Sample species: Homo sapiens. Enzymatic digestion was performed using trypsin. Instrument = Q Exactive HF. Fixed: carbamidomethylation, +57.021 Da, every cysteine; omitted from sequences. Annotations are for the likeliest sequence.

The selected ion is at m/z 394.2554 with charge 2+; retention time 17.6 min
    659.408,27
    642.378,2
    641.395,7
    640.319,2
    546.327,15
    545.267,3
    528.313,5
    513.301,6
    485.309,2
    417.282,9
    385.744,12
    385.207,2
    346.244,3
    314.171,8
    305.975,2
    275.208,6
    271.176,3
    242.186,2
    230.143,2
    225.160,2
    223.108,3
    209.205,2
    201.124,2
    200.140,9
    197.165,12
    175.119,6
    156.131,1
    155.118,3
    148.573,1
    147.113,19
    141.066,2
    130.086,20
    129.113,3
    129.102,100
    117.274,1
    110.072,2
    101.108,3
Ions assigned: 101.108 -> a1, 129.102 -> y1-H2O, 130.086 -> y1-NH3, 147.113 -> y1, 200.140 -> internal AK, 225.160 -> b2-NH3, 242.186 -> b2, 271.176 -> internal AAK, 275.208 -> y2, 314.171 -> internal LEA, 346.244 -> y3, 385.207 -> internal LEAA, 385.744 -> precursor-NH3 2+, 417.282 -> y4, 485.309 -> a5, 513.301 -> b5, 528.313 -> y5-H2O, 546.327 -> y5, 641.395 -> b6, 642.378 -> y6-NH3, 659.408 -> y6
Rank 1: KLEAAKK 99%
Modifications: none
Chemical formula: C35H66N10O10
Monoisotopic mass: 786.4963 Da
Error: -0.1 ppm
Share of listed intensity explained: 85%
Bonds covered: 6 of 6
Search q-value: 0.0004
Observed mass: 786.496 Da
Stretches of unproven order: none